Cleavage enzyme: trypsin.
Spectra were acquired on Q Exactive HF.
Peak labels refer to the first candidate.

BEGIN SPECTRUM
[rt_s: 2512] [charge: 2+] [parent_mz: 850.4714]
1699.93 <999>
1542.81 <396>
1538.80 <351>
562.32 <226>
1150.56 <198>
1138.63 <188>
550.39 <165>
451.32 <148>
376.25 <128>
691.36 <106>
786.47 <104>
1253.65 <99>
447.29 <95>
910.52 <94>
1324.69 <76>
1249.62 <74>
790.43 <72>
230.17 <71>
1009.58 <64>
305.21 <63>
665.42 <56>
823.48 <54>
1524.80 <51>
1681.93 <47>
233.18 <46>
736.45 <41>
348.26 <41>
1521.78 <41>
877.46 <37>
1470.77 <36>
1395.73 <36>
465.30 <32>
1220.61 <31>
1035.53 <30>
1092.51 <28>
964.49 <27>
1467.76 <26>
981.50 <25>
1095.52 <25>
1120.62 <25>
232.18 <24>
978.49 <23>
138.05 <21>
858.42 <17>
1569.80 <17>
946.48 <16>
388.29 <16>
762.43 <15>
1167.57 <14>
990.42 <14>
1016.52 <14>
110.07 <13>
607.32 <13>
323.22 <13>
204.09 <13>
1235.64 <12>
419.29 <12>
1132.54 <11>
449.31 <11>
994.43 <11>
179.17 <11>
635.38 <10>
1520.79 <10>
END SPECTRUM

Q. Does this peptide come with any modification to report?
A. Yes; a TMTpro tag on the N-terminus, deamidation on N3 and a TMTpro tag on K11.

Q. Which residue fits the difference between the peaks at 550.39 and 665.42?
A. The residue matching the gap of 115.03 is aspartate (D), residue mass 115.03.

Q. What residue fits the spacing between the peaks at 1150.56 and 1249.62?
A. The gap amounts to 99.06; the matching residue is valine (V) at residue mass 99.07.

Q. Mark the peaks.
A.
mz,ion
451.32,y1
550.39,y2
665.42,y3
736.45,y4
823.48,y5
910.52,y6
1009.58,y7
1138.63,y8
1253.65,y9
1324.69,y10
376.25,b1
447.29,b2
562.32,b3
691.36,b4
790.43,b5
877.46,b6
964.49,b7
1035.53,b8
1150.56,b9
1249.62,b10
1120.62,y8-H2O
1235.64,y9-H2O
946.48,b7-H2O
1132.54,b9-H2O
348.26,a1
419.29,a2
762.43,a5
1699.93,parent
305.21,cleaved tag

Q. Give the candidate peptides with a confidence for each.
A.
  (+304.21)-AAN(+0.98)EVSSADVK(+304.21) (confidence 99%)

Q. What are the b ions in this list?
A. b1, b2, b3, b4, b5, b6, b7, b8, b9 and b10.